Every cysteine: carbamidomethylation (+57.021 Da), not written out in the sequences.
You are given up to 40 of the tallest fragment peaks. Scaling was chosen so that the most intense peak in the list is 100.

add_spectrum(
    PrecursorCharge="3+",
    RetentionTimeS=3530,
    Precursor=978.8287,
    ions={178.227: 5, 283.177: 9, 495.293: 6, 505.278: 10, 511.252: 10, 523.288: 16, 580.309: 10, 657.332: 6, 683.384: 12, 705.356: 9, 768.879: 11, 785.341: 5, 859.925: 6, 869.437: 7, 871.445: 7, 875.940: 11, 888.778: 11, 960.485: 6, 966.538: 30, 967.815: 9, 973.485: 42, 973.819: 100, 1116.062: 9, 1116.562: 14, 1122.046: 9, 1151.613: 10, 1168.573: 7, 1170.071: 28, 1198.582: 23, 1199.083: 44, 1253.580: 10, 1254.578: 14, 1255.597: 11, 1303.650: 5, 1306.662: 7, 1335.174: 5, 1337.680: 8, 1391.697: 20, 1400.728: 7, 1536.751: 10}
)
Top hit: GPTGPIGPPGPAGQP[Oxidation]GDKGEGGAP[Oxidation]GLP[Oxidation]GIAGPR
Estimated probability: 25%
Other contenders: GPTGPIGPP[Oxidation]GPAGQPGDKGEGGAP[Oxidation]GLP[Oxidation]GIAGPR, 10%
The fragments leave the site open.
Neutral mass: 2933.464 Da
Annotated peaks (best match): 683.384 = y7 | 966.538 = y10 | 1151.613 = y13 | 1337.680 = y15 | 875.940 = y19^2 | 523.288 = b6 | 580.309 = b7 | 1303.650 = b30^2 | 505.278 = b6-H2O | 495.293 = a6

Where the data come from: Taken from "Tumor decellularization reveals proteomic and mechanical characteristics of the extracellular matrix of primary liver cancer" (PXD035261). Organism of origin: Homo sapiens. The protease here was trypsin. Run on Orbitrap Fusion Lumos, fragmented with HCD.